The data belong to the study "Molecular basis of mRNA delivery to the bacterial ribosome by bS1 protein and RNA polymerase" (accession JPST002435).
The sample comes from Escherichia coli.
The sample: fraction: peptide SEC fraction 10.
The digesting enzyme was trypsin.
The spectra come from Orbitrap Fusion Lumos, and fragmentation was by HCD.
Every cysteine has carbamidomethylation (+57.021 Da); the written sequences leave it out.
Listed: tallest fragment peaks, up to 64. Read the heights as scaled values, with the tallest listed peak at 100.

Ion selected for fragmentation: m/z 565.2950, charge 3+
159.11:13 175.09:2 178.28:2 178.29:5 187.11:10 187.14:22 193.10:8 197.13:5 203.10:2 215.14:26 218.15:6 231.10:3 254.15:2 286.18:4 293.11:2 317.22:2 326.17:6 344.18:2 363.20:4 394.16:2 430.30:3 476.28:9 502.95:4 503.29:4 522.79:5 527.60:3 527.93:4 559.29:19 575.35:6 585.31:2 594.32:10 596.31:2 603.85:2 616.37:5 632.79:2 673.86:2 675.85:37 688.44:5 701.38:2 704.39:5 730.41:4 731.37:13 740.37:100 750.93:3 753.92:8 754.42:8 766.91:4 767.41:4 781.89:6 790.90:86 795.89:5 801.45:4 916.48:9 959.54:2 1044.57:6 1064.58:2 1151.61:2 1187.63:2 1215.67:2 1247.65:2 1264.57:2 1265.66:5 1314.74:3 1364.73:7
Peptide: ITEYE[+14.0157]KDANGELVAK
Posterior probability: 0.90
Close rivals: nothing close
Monoisotopic mass: 1692.8570 Da | Precursor mass error: +3.6 ppm | Matched intensity: 76% | Bonds covered: 12 of 14 | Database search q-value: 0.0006 | Taxon: Escherichia coli | Precursor neutral mass: 1692.863 Da | Stretches of unproven order: G10-E11, A14-K15
Marked peaks: 218.15 y2 | 317.22 y3 | 159.11 y3++ | 430.30 y4 | 616.37 y6 | 730.41 y7 | 801.45 y8 | 916.48 y9 | 1044.57 y10 | 522.79 y10++ | 1187.63 y11 | 594.32 y11++ | 675.85 y12++ | 740.37 y13++ | 790.90 y14++ | 527.60 y14+++ | 215.14 b2 | 344.18 b3 | 1264.57 b11 | 632.79 b11++ | 585.31 y11-H2O++ | 731.37 y13-H2O++ | 781.89 y14-H2O++ | 197.13 b2-H2O | 326.17 b3-H2O | 187.14 a2 | 559.29 precursor-H2O+++ | 203.10 internal TE-CO | 231.10 internal TE | 293.11 internal EY | 394.16 internal TEY | 527.93 y14+++ iso1